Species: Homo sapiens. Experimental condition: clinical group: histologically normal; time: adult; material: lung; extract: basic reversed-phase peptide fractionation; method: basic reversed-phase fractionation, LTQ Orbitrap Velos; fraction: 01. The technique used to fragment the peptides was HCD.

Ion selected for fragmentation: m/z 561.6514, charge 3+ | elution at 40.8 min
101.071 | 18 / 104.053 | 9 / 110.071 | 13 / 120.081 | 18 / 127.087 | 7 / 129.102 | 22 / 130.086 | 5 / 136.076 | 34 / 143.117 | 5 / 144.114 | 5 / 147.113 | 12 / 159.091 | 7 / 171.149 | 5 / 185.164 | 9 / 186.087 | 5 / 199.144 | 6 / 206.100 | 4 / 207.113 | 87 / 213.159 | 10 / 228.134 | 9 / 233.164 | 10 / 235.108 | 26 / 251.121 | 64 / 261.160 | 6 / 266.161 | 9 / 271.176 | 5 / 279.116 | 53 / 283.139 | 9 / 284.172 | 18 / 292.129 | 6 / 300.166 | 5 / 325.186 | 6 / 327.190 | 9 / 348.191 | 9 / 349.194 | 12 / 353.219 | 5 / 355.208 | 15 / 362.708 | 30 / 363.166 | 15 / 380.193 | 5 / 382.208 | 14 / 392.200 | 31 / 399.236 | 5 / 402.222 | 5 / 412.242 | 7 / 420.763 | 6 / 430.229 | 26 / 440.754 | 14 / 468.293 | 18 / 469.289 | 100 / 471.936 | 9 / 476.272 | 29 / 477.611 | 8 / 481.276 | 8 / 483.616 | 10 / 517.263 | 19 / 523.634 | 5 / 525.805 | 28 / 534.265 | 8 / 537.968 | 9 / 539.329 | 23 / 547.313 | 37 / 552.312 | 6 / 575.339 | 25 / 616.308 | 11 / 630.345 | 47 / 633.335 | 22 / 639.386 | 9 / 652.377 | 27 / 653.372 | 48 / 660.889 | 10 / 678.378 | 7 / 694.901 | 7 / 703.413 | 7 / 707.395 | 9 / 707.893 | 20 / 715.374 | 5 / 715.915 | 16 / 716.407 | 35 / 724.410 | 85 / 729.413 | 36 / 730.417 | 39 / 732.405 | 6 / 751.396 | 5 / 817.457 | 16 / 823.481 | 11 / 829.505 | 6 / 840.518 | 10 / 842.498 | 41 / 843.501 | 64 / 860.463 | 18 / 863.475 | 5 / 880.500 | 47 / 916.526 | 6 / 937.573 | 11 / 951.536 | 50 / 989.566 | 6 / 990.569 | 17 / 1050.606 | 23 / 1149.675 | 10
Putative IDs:
  (+43.01)-AYQKVVAGVANALAHK | 98%
PTMs: carbamylation on the N-terminus | Formula: C75H123N23O21 | Calculated mass: 1681.9264 Da | Intensity explained: 39% | Cleavages seen: 15 of 15 | Measured neutral mass: 1681.932 Da | Order not fixed by the main ion series: none
Fragment assignments:
101.071: imm Q
110.071: imm H
129.102: y1-H2O
130.086: y1-NH3
136.076: imm Y
147.113: y1
228.134: VAG internal
266.161: y2-H2O
284.172: y2
327.190: y6++
355.208: y3
362.708: y7++
402.222: b7++
412.242: y8++
440.754: y9++
468.293: y4
476.272: y10++
523.634: y15+++
525.805: y11++
534.265: b4
539.329: y5
575.339: y12++
616.308: b5-NH3
633.335: b5
639.386: y13++
653.372: y6
694.901: y14-NH3++
703.413: y14++
715.374: b6-NH3
724.410: y7
732.405: b6
823.481: y8
860.463: b8
863.475: y9-NH3
880.500: y9
951.536: y10
1050.606: y11
1149.675: y12